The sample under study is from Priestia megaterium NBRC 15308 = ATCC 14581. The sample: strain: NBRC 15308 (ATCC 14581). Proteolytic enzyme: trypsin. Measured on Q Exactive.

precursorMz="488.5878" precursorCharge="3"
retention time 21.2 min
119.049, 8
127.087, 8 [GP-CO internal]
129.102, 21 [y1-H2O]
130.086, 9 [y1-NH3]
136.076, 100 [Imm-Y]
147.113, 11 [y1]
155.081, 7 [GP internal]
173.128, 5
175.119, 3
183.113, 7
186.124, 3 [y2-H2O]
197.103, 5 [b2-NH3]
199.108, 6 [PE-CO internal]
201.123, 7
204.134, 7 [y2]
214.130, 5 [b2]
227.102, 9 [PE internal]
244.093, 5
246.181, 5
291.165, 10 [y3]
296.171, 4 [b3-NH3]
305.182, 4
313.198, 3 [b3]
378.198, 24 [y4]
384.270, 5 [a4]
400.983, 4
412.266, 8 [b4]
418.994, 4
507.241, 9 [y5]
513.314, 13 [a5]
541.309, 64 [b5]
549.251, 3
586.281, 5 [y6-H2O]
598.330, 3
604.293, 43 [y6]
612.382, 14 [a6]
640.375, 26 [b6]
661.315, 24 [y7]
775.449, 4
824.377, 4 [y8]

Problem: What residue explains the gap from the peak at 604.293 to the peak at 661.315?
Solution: The spacing comes out at 57.022. That corresponds to glycine (G), residue mass 57.021.

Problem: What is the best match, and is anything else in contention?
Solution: GRVVEVYGPESSGK
Reliability: near certain, 99%

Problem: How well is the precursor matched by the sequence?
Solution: Taking 488.5878 as the calculated m/z, the error equals 0.0 ppm.